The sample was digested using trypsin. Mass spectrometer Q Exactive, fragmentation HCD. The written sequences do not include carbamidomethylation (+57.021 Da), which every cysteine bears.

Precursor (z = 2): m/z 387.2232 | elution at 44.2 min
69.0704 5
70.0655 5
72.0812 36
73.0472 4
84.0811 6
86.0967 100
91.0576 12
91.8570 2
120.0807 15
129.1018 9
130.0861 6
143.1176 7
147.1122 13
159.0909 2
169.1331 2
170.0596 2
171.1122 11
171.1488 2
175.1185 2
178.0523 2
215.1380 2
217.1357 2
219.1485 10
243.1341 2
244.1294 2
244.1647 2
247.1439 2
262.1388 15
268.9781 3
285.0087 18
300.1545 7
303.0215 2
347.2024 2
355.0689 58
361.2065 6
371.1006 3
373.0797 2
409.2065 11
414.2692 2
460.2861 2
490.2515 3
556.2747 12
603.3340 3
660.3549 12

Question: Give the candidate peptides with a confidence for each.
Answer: IGLEVDK
Certainty: almost certain
Alternative assignments: none

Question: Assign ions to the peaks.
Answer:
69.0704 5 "?"
70.0655 5 "?"
72.0812 36 "Imm-V"
73.0472 4 "?"
84.0811 6 "Imm-K-17"
86.0967 100 "Imm-L/I"
91.0576 12 "?"
91.8570 2 "?"
120.0807 15 "?"
129.1018 9 "y1-18"
130.0861 6 "y1-17"
143.1176 7 "a2"
147.1122 13 "y1"
159.0909 2 "?"
169.1331 2 "?"
170.0596 2 "?"
171.1122 11 "b2"
171.1488 2 "?"
175.1185 2 "?"
178.0523 2 "?"
215.1380 2 "LE-28 internal"
217.1357 2 "?"
219.1485 10 "?"
243.1341 2 "LE internal"
244.1294 2 "y2-18"
244.1647 2 "?"
247.1439 2 "?"
262.1388 15 "y2"
268.9781 3 "?"
285.0087 18 "?"
300.1545 7 "GLE internal"
303.0215 2 "?"
347.2024 2 "?"
355.0689 58 "?"
361.2065 6 "y3"
371.1006 3 "?"
373.0797 2 "?"
409.2065 11 "?"
414.2692 2 "?"
460.2861 2 "?"
490.2515 3 "y4"
556.2747 12 "?"
603.3340 3 "y5"
660.3549 12 "y6"

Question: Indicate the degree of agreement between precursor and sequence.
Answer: Theory gives m/z 387.2238; the error is then -1.6 ppm.

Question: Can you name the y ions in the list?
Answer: y1, y2, y3, y4, y5 and y6.

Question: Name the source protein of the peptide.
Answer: Dihydrolipoyl dehydrogenase, mitochondrial (LPD1, P09624), residues 318 to 324.

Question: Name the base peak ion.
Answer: Peak m/z 86.0967 -> Imm-L/I: the immonium ion of leucine or isoleucine.